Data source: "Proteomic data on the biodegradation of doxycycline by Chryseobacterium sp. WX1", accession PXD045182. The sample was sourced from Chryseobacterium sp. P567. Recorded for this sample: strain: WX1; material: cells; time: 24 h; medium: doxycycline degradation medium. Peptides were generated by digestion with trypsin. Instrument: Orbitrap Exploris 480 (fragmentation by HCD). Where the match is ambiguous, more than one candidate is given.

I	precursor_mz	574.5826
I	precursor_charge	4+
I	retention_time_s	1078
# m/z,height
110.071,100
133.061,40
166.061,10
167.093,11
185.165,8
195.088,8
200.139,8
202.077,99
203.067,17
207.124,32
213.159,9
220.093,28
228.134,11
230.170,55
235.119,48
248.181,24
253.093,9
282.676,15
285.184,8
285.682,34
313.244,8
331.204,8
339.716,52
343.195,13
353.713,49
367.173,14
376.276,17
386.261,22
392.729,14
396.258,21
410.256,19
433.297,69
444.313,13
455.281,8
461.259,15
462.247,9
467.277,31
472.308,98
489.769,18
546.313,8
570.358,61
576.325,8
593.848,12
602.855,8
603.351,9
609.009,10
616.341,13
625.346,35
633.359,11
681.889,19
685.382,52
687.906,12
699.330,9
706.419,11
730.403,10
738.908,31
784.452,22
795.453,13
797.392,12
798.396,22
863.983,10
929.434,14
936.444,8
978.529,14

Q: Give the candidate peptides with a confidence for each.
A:
1) NK(+229.16)PHLNIGTIGHVDHGK(+229.16)	confident

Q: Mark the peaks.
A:
imm(H) 110.071
GH-CO internal 167.093
GH internal 195.088
LN-CO internal 200.139
PH-CO internal 207.124
LN internal 228.134
cleaved tag 230.170
PH internal 235.119
DH internal 253.093
b3^2 285.184
y3^2 285.682
y4^2 343.195
b4^2 353.713
y1 376.276
y5^2 392.729
b5^2 410.256
y2 433.297
a2 444.313
b2-NH3 455.281
y6^2 461.259
PHLN internal 462.247
b6^2 467.277
b2 472.308
y7^2 489.769
y8^2 546.313
y3 570.358
y14^3 576.325
b9-H2O^2 593.848
b9^2 602.855
b9^2+i 603.351
y10-H2O^2 616.341
y10^2 625.346
y11^2 681.889
y4 685.382
b11^2 687.906
b4 706.419
y12-NH3^2 730.403
y12^2 738.908
y5 784.452
y13^2 795.453
y14^2 863.983
y7 978.529